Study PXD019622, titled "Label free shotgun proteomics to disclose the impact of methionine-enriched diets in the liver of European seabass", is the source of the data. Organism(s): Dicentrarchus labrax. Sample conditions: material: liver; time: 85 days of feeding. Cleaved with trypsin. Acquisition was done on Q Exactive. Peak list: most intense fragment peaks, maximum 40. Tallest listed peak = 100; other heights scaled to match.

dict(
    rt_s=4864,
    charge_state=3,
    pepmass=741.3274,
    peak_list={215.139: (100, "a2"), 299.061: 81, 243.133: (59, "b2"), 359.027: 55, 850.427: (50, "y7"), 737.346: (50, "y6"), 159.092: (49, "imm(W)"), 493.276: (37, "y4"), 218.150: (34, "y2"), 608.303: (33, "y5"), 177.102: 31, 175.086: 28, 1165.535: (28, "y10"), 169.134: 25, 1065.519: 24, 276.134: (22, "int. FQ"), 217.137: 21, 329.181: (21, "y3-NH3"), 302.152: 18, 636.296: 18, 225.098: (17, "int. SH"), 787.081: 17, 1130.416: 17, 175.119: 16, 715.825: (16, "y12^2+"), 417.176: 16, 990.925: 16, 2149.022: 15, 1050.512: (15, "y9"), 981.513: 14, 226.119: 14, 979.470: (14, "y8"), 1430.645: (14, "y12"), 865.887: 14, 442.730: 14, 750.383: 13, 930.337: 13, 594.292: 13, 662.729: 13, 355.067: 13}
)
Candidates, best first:
1. IEWM(+15.99)ESHQDAELEDFQAK, 99%
Modified residues: oxidation on M4
Elemental formula: C96H140N24O35S
Mass error: -1.3 ppm
Explained intensity: 52%
Bond coverage: 10 of 17
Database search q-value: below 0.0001
Precursor neutral mass: 2220.960 Da
Stretches of unproven order: I1-E2, W3-S6, H7-Q8, F15-Q16, A17-K18